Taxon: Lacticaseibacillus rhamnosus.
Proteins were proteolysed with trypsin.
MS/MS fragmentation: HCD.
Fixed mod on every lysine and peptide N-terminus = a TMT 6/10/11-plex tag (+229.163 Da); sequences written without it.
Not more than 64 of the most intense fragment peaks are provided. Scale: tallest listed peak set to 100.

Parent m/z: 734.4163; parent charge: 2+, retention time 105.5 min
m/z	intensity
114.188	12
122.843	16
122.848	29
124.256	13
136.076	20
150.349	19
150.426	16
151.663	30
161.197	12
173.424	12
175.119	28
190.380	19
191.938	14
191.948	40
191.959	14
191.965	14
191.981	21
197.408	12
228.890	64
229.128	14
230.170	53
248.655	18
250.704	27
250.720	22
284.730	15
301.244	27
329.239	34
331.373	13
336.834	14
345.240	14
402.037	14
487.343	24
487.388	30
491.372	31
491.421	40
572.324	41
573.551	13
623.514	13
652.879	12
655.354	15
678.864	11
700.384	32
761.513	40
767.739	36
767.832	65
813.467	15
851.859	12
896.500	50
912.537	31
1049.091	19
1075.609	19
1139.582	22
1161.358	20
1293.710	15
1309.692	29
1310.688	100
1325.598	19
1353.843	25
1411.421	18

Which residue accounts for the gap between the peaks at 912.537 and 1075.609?
Observed 163.072, residue mass 163.063, matched to tyrosine (Y).

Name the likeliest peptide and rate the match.
VQDQIVYFAR
Certainty: 0.99

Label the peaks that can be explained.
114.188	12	unknown
122.843	16	unknown
122.848	29	unknown
124.256	13	unknown
136.076	20	Y immonium
150.349	19	unknown
150.426	16	unknown
151.663	30	unknown
161.197	12	unknown
173.424	12	unknown
175.119	28	y1
190.380	19	unknown
191.938	14	unknown
191.948	40	unknown
191.959	14	unknown
191.965	14	unknown
191.981	21	unknown
197.408	12	unknown
228.890	64	unknown
229.128	14	y2-NH3
230.170	53	intact tag
248.655	18	unknown
250.704	27	unknown
250.720	22	unknown
284.730	15	unknown
301.244	27	a1
329.239	34	b1
331.373	13	unknown
336.834	14	unknown
345.240	14	unknown
402.037	14	unknown
487.343	24	unknown
487.388	30	unknown
491.372	31	unknown
491.421	40	unknown
572.324	41	b3
573.551	13	unknown
623.514	13	unknown
652.879	12	unknown
655.354	15	y5
678.864	11	unknown
700.384	32	b4
761.513	40	unknown
767.739	36	unknown
767.832	65	unknown
813.467	15	b5
851.859	12	unknown
896.500	50	y7
912.537	31	b6
1049.091	19	unknown
1075.609	19	b7
1139.582	22	y9
1161.358	20	unknown
1293.710	15	b9
1309.692	29	unknown
1310.688	100	unknown
1325.598	19	unknown
1353.843	25	unknown
1411.421	18	unknown

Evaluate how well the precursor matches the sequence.
The theoretical m/z is 734.4115, which gives an error of +6.5 ppm.

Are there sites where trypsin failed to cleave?
It has none.

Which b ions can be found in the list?
b1, b3, b4, b5, b6, b7 and b9.